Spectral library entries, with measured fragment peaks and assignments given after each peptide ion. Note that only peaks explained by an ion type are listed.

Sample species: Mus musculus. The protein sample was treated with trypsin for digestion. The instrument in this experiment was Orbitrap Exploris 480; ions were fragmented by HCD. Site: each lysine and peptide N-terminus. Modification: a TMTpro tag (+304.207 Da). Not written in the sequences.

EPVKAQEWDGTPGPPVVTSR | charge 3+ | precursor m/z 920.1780
175.120 (Intensität 22) = y1,
305.216 (Intensität 17) = tag ion,
363.201 (Intensität 13) = y3,
406.265 (Intensität 16) = a1,
434.260 (Intensität 67) = b1,
448.258 (Intensität 9) = int PGPPV,
462.270 (Intensität 11) = y4,
531.847 (Intensität 14) = b4(2+),
567.366 (Intensität 10) = b5(2+),
630.384 (Intensität 16) = b3,
658.392 (Intensität 13) = y6,
695.918 (Intensität 20) = b7(2+),
755.446 (Intensität 21) = y7,
812.467 (Intensität 14) = y8,
846.472 (Intensität 12) = b9(2+),
846.973 (Intensität 20) = b9(2+) 13C,
892.493 (Intensität 9) = y9-17,
909.521 (Intensität 100) = y9,
914.510 (Intensität 9) = precursor-17(3+),
925.507 (Intensität 11) = b11(2+),
926.009 (Intensität 16) = b11(2+) 13C,
1067.591 (Intensität 100) = y11,
1163.136 (Intensität 10) = y19(2+),
1182.618 (Intensität 21) = y12,
1368.699 (Intensität 22) = y13,
1369.702 (Intensität 24) = y13 13C,
1497.743 (Intensität 11) = y14,
1498.745 (Intensität 18) = y14 13C,
1625.805 (Intensität 9) = y15,
1696.837 (Intensität 10) = y16
ID confidence: high

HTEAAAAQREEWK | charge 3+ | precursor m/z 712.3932
305.216 (Intensität 99) = tag ion,
372.207 (Intensität 49) = b4(2+),
414.281 (Intensität 68) = a1,
442.276 (Intensität 100) = b1,
451.323 (Intensität 89) = y1,
637.404 (Intensität 100) = y2,
672.368 (Intensität 54) = b3,
743.406 (Intensität 58) = b4,
749.888 (Intensität 53) = b11(2+),
814.444 (Intensität 53) = b5,
847.451 (Intensität 78) = y12(2+),
1693.893 (Intensität 48) = y12
ID confidence: high

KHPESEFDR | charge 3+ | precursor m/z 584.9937
158.093 (Intensität 13) = y1-17,
175.120 (Intensität 100) = y1,
305.216 (Intensität 36) = tag ion,
369.264 (Intensität 16) = b1(2+),
437.218 (Intensität 21) = y3,
437.794 (Intensität 29) = b2(2+),
653.293 (Intensität 43) = y5,
879.389 (Intensität 95) = y7,
1016.450 (Intensität 46) = y8
ID confidence: high